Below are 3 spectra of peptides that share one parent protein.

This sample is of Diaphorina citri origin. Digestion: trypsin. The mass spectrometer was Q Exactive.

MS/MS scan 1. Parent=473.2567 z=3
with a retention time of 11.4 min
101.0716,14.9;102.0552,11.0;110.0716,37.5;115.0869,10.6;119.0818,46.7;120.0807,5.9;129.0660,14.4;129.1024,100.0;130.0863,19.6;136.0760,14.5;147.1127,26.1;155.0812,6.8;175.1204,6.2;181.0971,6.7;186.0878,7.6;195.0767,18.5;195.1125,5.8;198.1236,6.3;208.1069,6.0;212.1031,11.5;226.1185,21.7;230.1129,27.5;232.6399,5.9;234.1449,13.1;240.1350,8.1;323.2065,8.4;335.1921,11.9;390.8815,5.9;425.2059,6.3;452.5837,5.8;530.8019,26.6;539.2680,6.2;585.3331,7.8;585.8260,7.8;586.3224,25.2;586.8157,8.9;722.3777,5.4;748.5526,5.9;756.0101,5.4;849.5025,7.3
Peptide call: TQQPQLHHLTSK
ID confidence: firm
Identified fragments:
- Q immonium, 101.0716
- H immonium, 110.0716
- y1-H2O, 129.1024
- y1-NH3, 130.0863
- y1, 147.1127
- b2-H2O, 212.1031
- b2, 230.1129
- y2, 234.1449
- y3, 335.1921
- y9++, 530.8019
- y5, 585.3331
- y10-H2O++, 585.8260

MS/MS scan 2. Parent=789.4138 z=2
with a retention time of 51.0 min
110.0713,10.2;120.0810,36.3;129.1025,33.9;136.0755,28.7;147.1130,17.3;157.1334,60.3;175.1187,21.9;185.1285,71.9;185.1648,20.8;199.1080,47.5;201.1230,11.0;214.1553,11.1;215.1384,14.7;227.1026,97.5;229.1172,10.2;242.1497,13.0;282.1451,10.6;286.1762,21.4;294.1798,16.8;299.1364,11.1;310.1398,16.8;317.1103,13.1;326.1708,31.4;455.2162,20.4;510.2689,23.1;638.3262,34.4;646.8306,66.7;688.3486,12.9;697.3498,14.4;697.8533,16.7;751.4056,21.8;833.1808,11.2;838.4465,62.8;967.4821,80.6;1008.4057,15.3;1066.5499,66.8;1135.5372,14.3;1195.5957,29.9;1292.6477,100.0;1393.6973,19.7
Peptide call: ALTPEVESLQSTFR
ID confidence: firm
Identified fragments:
- F immonium, 120.0810
- a2, 157.1334
- y1, 175.1187
- b2, 185.1285
- internal TP, 199.1080
- internal SL, 201.1230
- internal LQ-CO, 214.1553
- internal LT, 215.1384
- internal PE, 227.1026
- internal EV, 229.1172
- internal LQ, 242.1497
- b3, 286.1762
- internal PEV, 326.1708
- internal PEVE, 455.2162
- y4, 510.2689
- y5, 638.3262
- y11++, 646.8306
- y12-H2O++, 688.3486
- y12++, 697.3498
- y12++ 13C, 697.8533
- y6, 751.4056
- y7, 838.4465
- y8, 967.4821
- y9, 1066.5499
- y10, 1195.5957
- y11, 1292.6477
- y12, 1393.6973

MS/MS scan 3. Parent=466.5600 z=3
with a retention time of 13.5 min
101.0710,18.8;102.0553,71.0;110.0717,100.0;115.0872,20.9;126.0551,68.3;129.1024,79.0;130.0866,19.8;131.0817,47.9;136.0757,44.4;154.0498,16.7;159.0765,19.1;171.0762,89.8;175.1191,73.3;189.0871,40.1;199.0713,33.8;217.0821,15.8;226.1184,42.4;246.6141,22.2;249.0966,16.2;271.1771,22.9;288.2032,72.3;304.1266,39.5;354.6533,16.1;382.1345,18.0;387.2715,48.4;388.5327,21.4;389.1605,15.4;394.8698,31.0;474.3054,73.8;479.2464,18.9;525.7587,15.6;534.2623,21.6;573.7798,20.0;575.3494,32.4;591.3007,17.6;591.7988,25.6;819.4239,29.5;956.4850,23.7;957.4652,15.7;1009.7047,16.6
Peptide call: ESPQHEDTSVIR
ID confidence: firm
Identified fragments:
- Q immonium, 101.0710
- a1, 102.0553
- H immonium, 110.0717
- y1, 175.1191
- a2, 189.0871
- b2-H2O, 199.0713
- b2, 217.0821
- internal PQ, 226.1184
- y2-NH3, 271.1771
- y2, 288.2032
- b6++, 354.6533
- internal HED, 382.1345
- y3, 387.2715
- y4, 474.3054
- y9-NH3++, 534.2623
- y5, 575.3494
- y10++, 591.3007
- y10++ 13C, 591.7988
- y7, 819.4239
- y8, 956.4850

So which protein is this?
LOW QUALITY PROTEIN: microtubule-actin cross-linking factor 1, isoforms 1/2/3/5 (LOC103512109, A0A3Q0J321).